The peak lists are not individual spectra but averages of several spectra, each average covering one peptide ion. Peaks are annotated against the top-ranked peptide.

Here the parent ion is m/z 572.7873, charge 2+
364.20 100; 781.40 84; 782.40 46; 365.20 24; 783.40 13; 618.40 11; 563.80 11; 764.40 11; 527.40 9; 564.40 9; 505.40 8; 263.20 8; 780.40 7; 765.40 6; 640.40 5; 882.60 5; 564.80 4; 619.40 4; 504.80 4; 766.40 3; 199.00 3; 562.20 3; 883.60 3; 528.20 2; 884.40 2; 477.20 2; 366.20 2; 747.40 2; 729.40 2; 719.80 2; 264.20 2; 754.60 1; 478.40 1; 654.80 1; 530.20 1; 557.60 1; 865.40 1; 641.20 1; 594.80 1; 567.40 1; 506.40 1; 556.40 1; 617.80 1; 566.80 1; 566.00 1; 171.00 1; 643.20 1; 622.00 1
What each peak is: y2 (263.20), y4 (527.40), y5 (640.40), b4 (505.40), b5 (618.40), b6 (781.40), b7 (882.60), b6-NH3 (764.40), y3 or a3 (364.20), precursor-H2O 2+ (563.80), b4 13C (506.40), b5 13C (619.40), b6-NH3 13C (765.40), b6 13C (782.40), b7 13C (883.60)
First choice: NYNLLYTPF
Confidence: very strong
Alternatives: none
Elemental formula: C56H77N11O15 | Intensity explained: 75% | Cleavages seen: 4 of 8 | Protein: Serine--tRNA ligase, cytoplasmic (sars1, Q6DRC0) | Position in protein: 219-227 | Species: Danio rerio

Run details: The origin of the sample is Danio rerio. Fragmented by CID. Low-resolution MS/MS; allow 0.5 m/z on fragment masses.